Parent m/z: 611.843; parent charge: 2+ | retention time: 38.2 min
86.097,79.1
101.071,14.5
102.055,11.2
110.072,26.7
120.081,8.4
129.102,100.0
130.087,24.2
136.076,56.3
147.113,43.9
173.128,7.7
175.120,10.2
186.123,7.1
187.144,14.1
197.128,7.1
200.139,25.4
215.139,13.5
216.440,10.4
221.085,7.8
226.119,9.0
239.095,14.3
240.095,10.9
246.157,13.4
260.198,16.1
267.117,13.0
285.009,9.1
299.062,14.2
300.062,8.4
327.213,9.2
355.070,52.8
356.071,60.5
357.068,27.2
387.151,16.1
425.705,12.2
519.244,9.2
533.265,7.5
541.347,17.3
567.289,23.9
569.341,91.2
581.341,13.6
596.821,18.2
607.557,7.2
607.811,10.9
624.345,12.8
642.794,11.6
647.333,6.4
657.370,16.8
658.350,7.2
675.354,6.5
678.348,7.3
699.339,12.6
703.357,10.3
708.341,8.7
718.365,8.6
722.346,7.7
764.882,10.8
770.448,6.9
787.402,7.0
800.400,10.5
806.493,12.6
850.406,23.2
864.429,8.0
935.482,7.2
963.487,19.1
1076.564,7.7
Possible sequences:
  ISRDSYQLLK: probable
PTMs: none; Chemical formula: C54H91N15O17; Monoisotopic mass: 1221.6717 Da; Bond coverage: 4 of 9; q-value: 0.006; Observed mass: 1221.671 Da; Residues the ladder does not order: I1-Y6
Assigned peaks: imm L/I (86.097) | imm Q (101.071) | y1-H2O (129.102) | y1-NH3 (130.087) | imm Y (136.076) | y1 (147.113) | a2 (173.128) | y2 (260.198) | b7++ (425.705) | b6 (722.346) | b7 (850.406) | b8 (963.487) | b9 (1076.564)

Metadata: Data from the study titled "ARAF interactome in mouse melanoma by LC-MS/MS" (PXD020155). Species of origin: Mus musculus. Conditions of this sample: strain: NRAS-mutated mouse melanoma cells; material: cultured melanoma cells; medium: HAM F-12 with 10% fetal bovine serum; extract: anti-ARAF immunoprecipitation, on-bead tryptic digest. For digestion, trypsin was used. Instrument and fragmentation method: Q Exactive HF-X, HCD.